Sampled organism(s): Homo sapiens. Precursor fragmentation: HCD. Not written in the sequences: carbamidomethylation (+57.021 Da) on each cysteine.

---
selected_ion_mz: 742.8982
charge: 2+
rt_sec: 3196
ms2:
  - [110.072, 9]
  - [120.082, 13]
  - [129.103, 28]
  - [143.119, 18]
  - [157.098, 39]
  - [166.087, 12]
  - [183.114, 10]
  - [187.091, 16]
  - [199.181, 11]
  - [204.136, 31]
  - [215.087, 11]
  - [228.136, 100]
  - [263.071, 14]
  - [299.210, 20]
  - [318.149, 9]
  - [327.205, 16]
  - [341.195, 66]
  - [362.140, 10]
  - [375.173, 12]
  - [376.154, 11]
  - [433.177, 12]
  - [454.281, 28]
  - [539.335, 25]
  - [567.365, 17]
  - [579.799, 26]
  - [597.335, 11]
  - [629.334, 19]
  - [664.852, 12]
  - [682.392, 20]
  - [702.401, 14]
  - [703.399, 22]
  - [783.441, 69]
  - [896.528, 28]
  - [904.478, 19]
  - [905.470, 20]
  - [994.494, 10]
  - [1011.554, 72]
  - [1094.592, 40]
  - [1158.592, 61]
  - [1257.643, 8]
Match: GVAVM[Oxidation]DITDIIHGK
Confidence in the match: very high, 99%
Molecular formula: C64H109N17O21S
Intensity explained: 78%
From protein: Dedicator of cytokinesis protein 5 (DOCK5, Q9H7D0)
Residues: 323-336
Protein's organism: Homo sapiens
Precursor neutral mass: 1483.782 Da
Peak identities:
204.136,y2+
341.195,y3+
454.281,y4+
567.365,y5+
682.392,y6+
783.441,y7+
896.528,y8+
1011.554,y9+
1158.592,y10+
579.799,y10++
629.334,y11++
664.852,y12++
157.098,b2+
228.136,b3+
327.205,b4+
1094.592,y10-CH4SO+
597.335,y11-CH4SO++
129.103,a2+
299.210,a4+
263.071,internal-M[Oxidation]D
318.149,internal-AVM[Oxidation]
362.140,internal-VM[Oxidation]D
376.154,internal-M[Oxidation]DI
433.177,internal-AVM[Oxidation]D
110.072,imm. H